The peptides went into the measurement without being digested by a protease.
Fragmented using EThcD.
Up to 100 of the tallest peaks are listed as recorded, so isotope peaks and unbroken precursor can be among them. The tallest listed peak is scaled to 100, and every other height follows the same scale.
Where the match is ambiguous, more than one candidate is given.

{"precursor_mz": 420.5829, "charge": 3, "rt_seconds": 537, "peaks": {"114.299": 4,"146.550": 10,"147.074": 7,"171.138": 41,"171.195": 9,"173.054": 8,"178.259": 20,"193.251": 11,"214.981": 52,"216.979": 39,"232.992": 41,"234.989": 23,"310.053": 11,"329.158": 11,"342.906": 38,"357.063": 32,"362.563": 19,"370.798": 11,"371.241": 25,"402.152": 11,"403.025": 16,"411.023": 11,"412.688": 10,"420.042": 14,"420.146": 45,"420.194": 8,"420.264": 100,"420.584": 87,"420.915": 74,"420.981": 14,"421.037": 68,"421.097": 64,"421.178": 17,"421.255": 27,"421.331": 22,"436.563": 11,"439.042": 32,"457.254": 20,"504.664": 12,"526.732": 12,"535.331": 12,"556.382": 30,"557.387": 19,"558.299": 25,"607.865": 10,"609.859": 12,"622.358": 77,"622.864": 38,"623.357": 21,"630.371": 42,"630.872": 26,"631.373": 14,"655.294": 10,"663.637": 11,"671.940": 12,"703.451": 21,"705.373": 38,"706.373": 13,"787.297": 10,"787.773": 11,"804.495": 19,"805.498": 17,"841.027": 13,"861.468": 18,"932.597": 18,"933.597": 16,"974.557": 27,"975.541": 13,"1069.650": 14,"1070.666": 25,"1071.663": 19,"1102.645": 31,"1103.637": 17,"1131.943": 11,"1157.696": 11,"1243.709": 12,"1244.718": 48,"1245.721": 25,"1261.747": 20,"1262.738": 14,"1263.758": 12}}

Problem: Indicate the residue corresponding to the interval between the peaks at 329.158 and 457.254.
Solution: Peak-to-peak difference 128.096; matches lysine (K), residue mass 128.095.

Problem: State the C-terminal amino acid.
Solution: R, arginine.

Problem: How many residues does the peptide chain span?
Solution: It contains 10 residues.

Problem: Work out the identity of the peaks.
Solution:
362.56 y8(3+)
556.38 z4
703.45 z5 +F
804.50 z6 +T
932.60 z7 +K
1069.65 z8 +H
535.33 z8(2+)
329.16 c3 +SSH
457.25 c4 +K
558.30 c5 +T
705.37 c6 +F
861.47 c7 +R
974.56 c8 +I
1102.65 c9 +K
557.39 z4+1
933.60 z7+1
1070.67 z8+1
1157.70 z9+1
147.07 a2
420.58 precursor(3+)
630.37 precursor(2+)
420.92 precursor(3+) isotope
630.87 precursor(2+) isotope
631.37 precursor(2+) 2nd isotope
706.37 c6 isotope
805.50 z6 isotope
1071.66 z8+1 isotope

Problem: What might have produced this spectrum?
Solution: SSHKTFRIKR
Confidence in the match: 99%
Also possible: none found